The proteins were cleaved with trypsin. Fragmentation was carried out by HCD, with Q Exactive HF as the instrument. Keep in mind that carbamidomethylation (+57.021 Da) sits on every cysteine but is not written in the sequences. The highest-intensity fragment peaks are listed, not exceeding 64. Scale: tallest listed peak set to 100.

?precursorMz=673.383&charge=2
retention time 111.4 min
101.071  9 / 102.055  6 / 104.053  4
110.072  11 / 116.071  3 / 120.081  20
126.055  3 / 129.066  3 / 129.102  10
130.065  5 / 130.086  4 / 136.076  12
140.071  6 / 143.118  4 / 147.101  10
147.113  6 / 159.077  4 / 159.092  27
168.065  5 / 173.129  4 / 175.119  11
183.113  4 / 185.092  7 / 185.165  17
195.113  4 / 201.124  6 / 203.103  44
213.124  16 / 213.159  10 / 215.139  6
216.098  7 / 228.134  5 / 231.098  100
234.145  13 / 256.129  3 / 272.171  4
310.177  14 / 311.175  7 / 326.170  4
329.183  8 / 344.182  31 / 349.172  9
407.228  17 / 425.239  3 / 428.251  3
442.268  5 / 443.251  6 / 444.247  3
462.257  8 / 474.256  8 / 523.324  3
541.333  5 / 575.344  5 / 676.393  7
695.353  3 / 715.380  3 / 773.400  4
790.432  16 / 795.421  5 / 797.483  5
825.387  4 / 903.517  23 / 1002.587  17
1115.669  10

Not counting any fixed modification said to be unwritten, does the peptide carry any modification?
None to report.

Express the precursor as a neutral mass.
1344.751 Da, from (m/z − 1.00728) × 2.

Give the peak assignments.
y1 +K = 147.113, y2 +S = 234.145, y3 +D = 349.172, y4 +L = 462.257, y5 +L = 575.344, y6 +T = 676.393, y7 +N = 790.432, y8 +I = 903.517, y9 +V = 1002.587, y10 +I = 1115.669, b2 +TE = 231.098, b3 +I = 344.182, b4 +V = 443.251, y1-H2O = 129.102, y1-NH3 = 130.086, y4-H2O = 444.247, y7-NH3 = 773.400, b3-H2O = 326.170, b4-H2O = 425.239, a2 = 203.103, int IV-CO = 185.165, int IV = 213.159, int TL = 215.139, int NT = 216.098, int IN = 228.134, int INT = 329.183, int VINT = 428.251, int INTL = 442.268, E immonium = 102.055

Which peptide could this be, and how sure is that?
#1 TEIVINTLLDSK | 99%